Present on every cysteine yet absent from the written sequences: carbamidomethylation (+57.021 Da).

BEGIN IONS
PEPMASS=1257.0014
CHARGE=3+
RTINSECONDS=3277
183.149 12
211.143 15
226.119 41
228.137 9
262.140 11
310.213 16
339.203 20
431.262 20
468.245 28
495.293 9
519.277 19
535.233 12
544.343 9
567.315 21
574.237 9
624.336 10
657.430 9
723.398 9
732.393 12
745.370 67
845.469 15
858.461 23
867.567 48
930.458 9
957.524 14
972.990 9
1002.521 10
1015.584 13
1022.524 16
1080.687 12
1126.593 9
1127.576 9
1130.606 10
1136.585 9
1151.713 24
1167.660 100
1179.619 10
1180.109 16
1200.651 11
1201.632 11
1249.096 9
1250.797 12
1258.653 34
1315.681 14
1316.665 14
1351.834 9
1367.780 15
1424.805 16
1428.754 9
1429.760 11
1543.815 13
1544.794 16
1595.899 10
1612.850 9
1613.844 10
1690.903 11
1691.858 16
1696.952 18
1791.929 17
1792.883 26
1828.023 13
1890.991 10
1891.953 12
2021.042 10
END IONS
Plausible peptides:
- EKEYLQVVHFGTLIDDGVINMSIPIVLPISADDK, 0.90
Mods: none
Monoisotopic mass: 3767.9696 Da
Share of listed intensity explained: 31%
Cleavages seen: 12 of 33
Protein: 3'-phosphoadenosine 5'-phosphosulfate synthase 2 (PAPSS2, Q0VC88)
Protein positions: 274-307
Species: Bos taurus
Measured neutral mass: 3767.982 Da
Residues whose order the peaks leave open: E1-H9, F10-L13, I14-G17, N20-M21, S22-I23, P24-I25, P28-I29, S30-D32, D33-K34
Fragment ions: [(262.140, "y2"), (310.213, "int(PIV)"), (535.233, "y5"), (745.370, "y7"), (858.461, "y8"), (957.524, "y9"), (972.990, "b17²⁺"), (1022.524, "b18²⁺"), (1126.593, "b9"), (1127.576, "b20-NH3²⁺"), (1167.660, "y11"), (1367.780, "y13"), (1544.794, "b13"), (1612.850, "y15"), (1613.844, "y15 isotope")]

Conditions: The sample under study is from Bos taurus. Sample details: strain: Holstein; material: rumen epithelium. For digestion, trypsin was used. MS2 spectra: HCD, acquired on Q Exactive HF.